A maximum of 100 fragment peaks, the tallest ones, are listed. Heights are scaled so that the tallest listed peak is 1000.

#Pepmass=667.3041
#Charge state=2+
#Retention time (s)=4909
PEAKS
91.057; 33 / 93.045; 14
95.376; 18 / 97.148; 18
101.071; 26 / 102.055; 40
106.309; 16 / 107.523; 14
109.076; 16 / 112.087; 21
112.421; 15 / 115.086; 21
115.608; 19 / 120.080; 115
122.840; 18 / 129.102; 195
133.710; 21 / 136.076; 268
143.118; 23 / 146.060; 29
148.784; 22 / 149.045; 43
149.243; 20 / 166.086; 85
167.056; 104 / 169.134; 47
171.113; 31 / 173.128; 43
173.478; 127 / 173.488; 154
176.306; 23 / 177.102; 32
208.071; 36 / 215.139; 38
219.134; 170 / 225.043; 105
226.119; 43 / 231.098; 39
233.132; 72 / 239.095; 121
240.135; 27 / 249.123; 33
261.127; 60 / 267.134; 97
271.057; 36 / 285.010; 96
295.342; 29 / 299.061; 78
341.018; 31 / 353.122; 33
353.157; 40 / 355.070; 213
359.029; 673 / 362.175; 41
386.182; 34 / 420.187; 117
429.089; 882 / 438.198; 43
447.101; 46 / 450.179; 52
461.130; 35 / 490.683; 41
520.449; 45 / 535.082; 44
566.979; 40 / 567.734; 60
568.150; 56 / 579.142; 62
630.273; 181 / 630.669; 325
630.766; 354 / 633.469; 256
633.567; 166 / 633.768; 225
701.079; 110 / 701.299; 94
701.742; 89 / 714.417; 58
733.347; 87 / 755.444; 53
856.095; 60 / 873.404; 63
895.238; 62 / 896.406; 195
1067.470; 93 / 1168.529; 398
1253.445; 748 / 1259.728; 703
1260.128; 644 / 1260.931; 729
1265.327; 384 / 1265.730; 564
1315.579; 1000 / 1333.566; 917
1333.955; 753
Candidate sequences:
1) M[Oxidation]LTEELYGNTF | 90%
Precursor error: +2.2 ppm
Matched intensity: 12%
Cleavages seen: 6 of 10
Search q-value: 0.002
Species: Homo sapiens
Neutral mass: 1332.594 Da
Order taken from the database: M1-L2, E4-L6, G8-N9
Fragment ions: {"166.086": "y1", "267.134": "y2", "438.198": "y4", "261.127": "b2", "362.175": "b3", "733.347": "b6", "896.406": "b7", "1067.470": "b9", "1168.529": "b10", "249.123": "y2-H2O", "420.187": "y4-H2O", "233.132": "a2", "102.055": "Imm-E", "120.080": "Imm-F", "136.076": "Imm-Y"}

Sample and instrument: Sample from Homo sapiens. Sample details: run type: fraction series; strain: SK-N-MC expressing HLA-A*02:01; material: cells; health: Ewing sarcoma; treatment: untreated; extract: HLA class I peptides (bb7.2 immunoprecipitation); fraction: 6. The peptides were not produced by a protease digestion step. Which instrument? Orbitrap Fusion.